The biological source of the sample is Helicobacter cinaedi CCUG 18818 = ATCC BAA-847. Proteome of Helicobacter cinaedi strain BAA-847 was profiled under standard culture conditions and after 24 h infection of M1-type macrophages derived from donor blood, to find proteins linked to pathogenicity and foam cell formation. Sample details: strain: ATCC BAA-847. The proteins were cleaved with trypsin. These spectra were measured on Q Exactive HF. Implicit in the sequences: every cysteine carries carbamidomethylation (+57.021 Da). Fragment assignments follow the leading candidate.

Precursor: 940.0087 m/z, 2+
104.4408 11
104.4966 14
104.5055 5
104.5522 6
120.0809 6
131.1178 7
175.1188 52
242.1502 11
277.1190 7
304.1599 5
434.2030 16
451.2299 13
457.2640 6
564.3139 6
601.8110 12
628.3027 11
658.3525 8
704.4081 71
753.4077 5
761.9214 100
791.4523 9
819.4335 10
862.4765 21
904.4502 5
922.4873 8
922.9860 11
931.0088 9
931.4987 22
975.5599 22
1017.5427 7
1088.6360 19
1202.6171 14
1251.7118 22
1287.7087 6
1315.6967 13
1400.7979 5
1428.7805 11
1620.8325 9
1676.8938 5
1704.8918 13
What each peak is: 175.12 -> y1, 304.16 -> y2, 451.23 -> y3, 564.31 -> y4, 862.48 -> y7, 975.56 -> y8, 1088.64 -> y9, 1251.71 -> y10, 704.41 -> y11 2+, 761.92 -> y12 2+, 819.43 -> y13 2+, 242.15 -> b2, 628.30 -> b5, 904.45 -> b7, 1017.54 -> b8, 1202.62 -> b10, 601.81 -> b10 2+, 1315.70 -> b11, 658.35 -> b11 2+, 1428.78 -> b12, 1704.89 -> b14, 434.20 -> y3-NH3, 753.41 -> y12-NH3 2+, 1620.83 -> y13-NH3, 1287.71 -> a11, 1676.89 -> a14, 931.01 -> prec-H2O 2+, 931.50 -> prec-NH3 2+, 277.12 -> FE internal, 120.08 -> F immonium
Peptide: LQDDRYLLANLIFER 99%
Modifications: none
Chemical formula: C85H135N23O25
Monoisotopic mass: 1877.9999 Da
Precursor error: +1.5 ppm
Matched intensity: 87%
From protein: DNA-directed RNA polymerase subunit omega (rpoZ, A0AAI8QG58)
Taxon: Helicobacter cinaedi
Measured neutral mass: 1878.003 Da